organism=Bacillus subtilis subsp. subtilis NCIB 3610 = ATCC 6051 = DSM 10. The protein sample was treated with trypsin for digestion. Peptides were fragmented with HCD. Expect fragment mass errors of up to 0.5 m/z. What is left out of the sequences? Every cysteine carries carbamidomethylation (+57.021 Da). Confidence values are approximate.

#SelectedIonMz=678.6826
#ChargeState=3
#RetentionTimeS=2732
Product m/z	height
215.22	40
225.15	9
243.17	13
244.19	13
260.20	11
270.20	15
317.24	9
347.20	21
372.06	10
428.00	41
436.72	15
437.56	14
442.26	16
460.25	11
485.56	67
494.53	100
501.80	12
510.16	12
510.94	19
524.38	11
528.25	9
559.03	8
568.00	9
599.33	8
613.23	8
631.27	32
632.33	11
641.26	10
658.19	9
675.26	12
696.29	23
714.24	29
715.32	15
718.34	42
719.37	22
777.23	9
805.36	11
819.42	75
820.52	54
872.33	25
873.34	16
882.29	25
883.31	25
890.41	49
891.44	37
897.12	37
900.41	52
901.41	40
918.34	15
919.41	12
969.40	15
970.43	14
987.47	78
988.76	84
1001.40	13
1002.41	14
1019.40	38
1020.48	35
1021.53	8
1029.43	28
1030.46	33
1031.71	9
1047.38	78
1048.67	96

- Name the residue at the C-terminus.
  Lysine [K].

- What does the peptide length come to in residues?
  The peptide has 18 residues.

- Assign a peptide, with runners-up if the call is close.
  ELAERDWFPATSGNLSIK
Assignment confidence: confident, 99%

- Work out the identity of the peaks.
  494.53 is y10++, 1047.38 is b8, 987.47 is y10, 819.42 is y8, 900.41 is b7, 890.41 is y9, 718.34 is y7, 631.27 is y6, 714.24 is b6, 1029.43 is b8-H2O, 696.29 is b6-H2O, 719.37 is y7 isotope, 347.20 is y3, 442.26 is y4-H2O, 715.32 is b6 isotope, 243.17 is b2 or y2-NH3, 632.33 is y6 isotope, 460.25 is y4, 524.38 is b8++, 260.20 is y2, 568.00 is y11++, 599.33 is b5 or b10-H2O++